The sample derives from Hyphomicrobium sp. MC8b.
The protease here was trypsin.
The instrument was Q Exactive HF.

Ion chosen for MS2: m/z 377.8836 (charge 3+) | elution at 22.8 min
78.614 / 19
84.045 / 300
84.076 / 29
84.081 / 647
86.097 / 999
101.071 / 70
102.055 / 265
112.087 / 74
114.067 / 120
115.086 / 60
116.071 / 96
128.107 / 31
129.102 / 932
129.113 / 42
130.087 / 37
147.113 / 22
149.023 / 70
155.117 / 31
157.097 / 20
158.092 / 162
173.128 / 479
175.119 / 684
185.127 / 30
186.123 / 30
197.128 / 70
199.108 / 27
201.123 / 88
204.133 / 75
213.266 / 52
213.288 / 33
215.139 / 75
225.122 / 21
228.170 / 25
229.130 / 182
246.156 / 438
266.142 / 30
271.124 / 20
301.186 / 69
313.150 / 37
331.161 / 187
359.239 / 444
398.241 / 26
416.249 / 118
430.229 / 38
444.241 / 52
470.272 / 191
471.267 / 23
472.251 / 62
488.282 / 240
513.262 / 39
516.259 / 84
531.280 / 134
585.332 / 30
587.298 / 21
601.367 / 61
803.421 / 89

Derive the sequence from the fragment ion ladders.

The precursor appears at m/z 377.8836 with charge 3+; its neutral mass is 1130.629 Da.

y ladder, read from the C-terminal end, beginning with water plus a proton (19.018):
y1 175.119: +156.101 = R
y2 246.156: +71.037 = A
y3 359.239: +113.083 = L/I
y4 488.282: +129.043 = E
y5 601.367: +113.085 = L/I
Mass difference, last y ion to MH+: 530.27 = an unread stretch

b series, N-terminal end first, starting from the mass of a proton (1.007):
b 416.249: +415.242 = an unread stretch
b 531.280: +115.031 = D

Putting the steps together: <gap 415.242>DLELAR. This is not a full sequence. Mass does not tell L from I, so L stands for either.

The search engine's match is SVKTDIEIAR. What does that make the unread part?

415.242 = SVKT (calculated 415.243)
Total: 1130.630 Da calculated, 1130.629 Da from the precursor.

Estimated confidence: 99%
Peaks accounted for: immonium L/I (86.097) | y1 (175.119) | immonium K-17 (84.081) | y3 (359.239) | y2 (246.156) | immonium E-18 (84.045) | immonium E (102.055) | y4 (488.282) | y4-18 (470.272) | y2-17 (229.130) | y1-17 (158.092) | b5 (531.280) | b4 (416.249) | immonium R-17 (112.087) | y5^2 (301.186) | y5 (601.367) | internal VKTD (444.241) | immonium R (129.113) | b5-18 (513.262) | internal IA (185.127) | b5^2 (266.142) | b4-18 (398.241) | internal VK (228.170)